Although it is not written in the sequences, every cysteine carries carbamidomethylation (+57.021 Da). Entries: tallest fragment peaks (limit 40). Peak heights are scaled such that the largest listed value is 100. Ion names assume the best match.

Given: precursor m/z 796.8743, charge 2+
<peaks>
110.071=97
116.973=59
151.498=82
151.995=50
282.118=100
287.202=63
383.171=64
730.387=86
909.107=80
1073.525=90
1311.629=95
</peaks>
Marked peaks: b3 (282.118); Imm-H (110.071); y13 (1311.629); y11 (1073.525); y8 (730.387); b4 (383.171)
Top candidate: SGHTHDLDGAGALADR
Posterior probability: 90%
Modified residues: none
Formula: C64H101N23O25
Mass error: +0.1 ppm
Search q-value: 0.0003
Protein match: Small ribosomal subunit protein bS18c (CHLRE_09g388282v5, A0A2K3DDW6)
Taxon: Chlamydomonas reinhardtii
Residues whose order the peaks leave open: S1-H3, D6-D8, G9-R16

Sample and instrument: This sample is of Chlamydomonas reinhardtii origin. The protease here was trypsin. The spectra were recorded on Q Exactive.